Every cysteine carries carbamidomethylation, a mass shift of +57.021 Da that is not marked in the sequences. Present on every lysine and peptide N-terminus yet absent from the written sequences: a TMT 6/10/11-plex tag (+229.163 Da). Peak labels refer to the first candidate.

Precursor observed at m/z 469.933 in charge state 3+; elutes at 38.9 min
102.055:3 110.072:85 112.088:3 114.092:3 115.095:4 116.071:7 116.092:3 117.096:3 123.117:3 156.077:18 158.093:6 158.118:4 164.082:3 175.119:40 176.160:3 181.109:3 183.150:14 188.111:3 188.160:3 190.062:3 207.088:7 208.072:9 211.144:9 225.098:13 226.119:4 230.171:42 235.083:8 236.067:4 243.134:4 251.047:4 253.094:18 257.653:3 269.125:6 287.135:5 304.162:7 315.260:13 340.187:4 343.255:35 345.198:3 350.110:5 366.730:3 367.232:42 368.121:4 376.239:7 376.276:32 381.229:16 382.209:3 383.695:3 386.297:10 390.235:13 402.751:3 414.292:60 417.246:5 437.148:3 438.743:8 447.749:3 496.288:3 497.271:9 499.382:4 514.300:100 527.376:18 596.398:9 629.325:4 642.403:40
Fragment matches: {"102.055": "immonium E", "110.072": "immonium H", "112.088": "immonium R-NH3", "158.093": "y1-NH3", "175.119": "y1", "183.150": "int. PL-CO", "211.144": "int. PL", "225.098": "int. N(deam)H-CO", "230.171": "intact tag", "243.134": "int. LE", "253.094": "int. N(deam)H", "257.653": "y4(2+)", "287.135": "y2-NH3", "304.162": "y2", "315.260": "a1", "340.187": "int. PLE", "343.255": "b1", "368.121": "int. N(deam)HD", "381.229": "b5-H2O(2+)", "383.695": "y6(2+)", "386.297": "a2", "390.235": "b5(2+)", "414.292": "b2", "417.246": "y3", "438.743": "b6-H2O(2+)", "447.749": "b6(2+)", "496.288": "y4-H2O", "497.271": "y4-NH3", "499.382": "a3", "514.300": "y4", "527.376": "b3", "629.325": "y5", "642.403": "b4"}
Peptide matches: {"LAIN(deam)HDPLER": "99%"}
Modified residues: deamidation on N4
Formula: C59[13C]4H103N16[15N]O19
Monoisotopic mass: 1406.7721 Da
Matched intensity: 74%
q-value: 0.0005
Taxon: Mus musculus
Measured neutral mass: 1406.777 Da
Order not fixed by the main ion series: none

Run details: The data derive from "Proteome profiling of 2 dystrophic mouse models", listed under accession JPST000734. The analysed material came from Mus musculus. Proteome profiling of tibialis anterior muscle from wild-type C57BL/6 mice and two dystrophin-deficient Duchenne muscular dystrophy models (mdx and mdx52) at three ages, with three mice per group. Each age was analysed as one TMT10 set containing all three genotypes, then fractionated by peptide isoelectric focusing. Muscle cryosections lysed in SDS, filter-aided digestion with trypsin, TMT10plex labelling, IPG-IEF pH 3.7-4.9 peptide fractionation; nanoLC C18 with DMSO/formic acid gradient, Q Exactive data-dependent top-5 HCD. Conditions of this sample: strain: C57BL/6 background; material: tibialis anterior muscle; health: mixed: healthy and Duchenne muscular dystrophy models; time: 80 weeks of age; multiplexed genotypes: wild type, mdx, mdx52 (3 mice each); fraction: IEF fraction 41. Proteolytic enzyme: trypsin. These are HCD spectra acquired on Q Exactive.